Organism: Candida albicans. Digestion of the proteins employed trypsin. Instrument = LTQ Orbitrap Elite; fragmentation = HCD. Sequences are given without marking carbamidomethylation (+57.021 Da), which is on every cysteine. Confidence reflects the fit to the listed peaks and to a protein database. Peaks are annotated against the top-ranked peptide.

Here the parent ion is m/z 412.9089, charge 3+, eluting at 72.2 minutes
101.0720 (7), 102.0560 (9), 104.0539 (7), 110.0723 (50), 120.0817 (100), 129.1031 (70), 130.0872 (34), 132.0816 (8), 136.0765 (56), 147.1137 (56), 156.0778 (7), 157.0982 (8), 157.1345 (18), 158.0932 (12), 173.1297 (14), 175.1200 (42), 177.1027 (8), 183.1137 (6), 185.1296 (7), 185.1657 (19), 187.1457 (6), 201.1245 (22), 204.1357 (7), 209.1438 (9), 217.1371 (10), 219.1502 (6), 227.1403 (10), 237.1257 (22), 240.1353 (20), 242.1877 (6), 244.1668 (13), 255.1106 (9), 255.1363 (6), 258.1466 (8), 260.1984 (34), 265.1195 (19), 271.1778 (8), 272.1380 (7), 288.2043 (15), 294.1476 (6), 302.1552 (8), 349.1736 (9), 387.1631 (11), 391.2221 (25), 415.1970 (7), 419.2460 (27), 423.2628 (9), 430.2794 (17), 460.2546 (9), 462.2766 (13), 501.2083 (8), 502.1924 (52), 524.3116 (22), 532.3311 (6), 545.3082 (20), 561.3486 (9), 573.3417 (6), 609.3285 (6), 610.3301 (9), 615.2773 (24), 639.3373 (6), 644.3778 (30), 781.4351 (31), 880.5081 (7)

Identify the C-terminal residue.
The residue is arginine (R).

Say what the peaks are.
  110.0723 imm H
  129.1031 a2
  157.0982 b2
  158.0932 y1-NH3
  175.1200 y1
  240.1353 int(GSL-H2O)
  258.1466 int(GSL)
  271.1778 y2-NH3
  288.2043 y2
  391.2221 y7²⁺
  430.2794 y4
  545.3082 y5
  644.3778 y6
  781.4351 y7
  880.5081 y8

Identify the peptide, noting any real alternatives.
1) VGSLVHVDAALR, probability 99%

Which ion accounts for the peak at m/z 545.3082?
For m/z 545.3082, the assignment is y5: the last 5 residues (DAALR), charge 1+.

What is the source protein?
Single-stranded DNA-binding protein (RIM1, Q5AA01), residues 82 to 93.

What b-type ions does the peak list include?
b2.